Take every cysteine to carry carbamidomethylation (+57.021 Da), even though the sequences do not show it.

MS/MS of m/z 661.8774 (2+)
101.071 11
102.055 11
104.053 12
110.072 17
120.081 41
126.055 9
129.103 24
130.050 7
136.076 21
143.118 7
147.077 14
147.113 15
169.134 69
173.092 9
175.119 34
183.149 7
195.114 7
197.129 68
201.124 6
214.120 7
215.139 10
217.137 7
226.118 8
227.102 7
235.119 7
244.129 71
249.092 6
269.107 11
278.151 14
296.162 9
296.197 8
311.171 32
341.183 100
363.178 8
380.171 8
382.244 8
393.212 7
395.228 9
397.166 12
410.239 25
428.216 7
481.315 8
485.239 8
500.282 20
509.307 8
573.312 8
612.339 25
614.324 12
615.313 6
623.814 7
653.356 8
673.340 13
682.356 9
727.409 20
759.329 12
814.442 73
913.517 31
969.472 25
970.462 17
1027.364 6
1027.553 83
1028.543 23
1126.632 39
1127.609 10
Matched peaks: y9 at 1027.553, y7 at 814.442, a2 at 169.134, b2 at 197.129, y10 at 1126.632, y1 at 175.119, int(PVN) at 311.171, y8 at 913.517, b4 at 410.239, y11²⁺ at 612.339, y4 at 500.282, y6 at 727.409, y5 at 614.324, b3 at 296.197, b5 at 509.307, parent-NH3²⁺ at 653.356, a5 at 481.315, a4 at 382.244, int(VN) at 214.120, b4-NH3 at 393.212, int(SL) at 201.124
Interpretation: VPVNVSLNPLDR
Certainty: 99%
Molecular formula: C58H99N17O18
Calculated monoisotopic mass: 1321.7354 Da
Matched intensity: 47%
Backbone bonds with an ion: 9 of 11
Protein's organism: Anaerostipes caccae

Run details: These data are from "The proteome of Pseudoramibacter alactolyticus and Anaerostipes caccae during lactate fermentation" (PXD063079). The study covers Anaerostipes caccae and Pseudoramibacter alactolyticus. The sample: material: cells; time: mid-exponential phase. Protease for the digest: trypsin. Spectra from Q Exactive, fragmentation method HCD.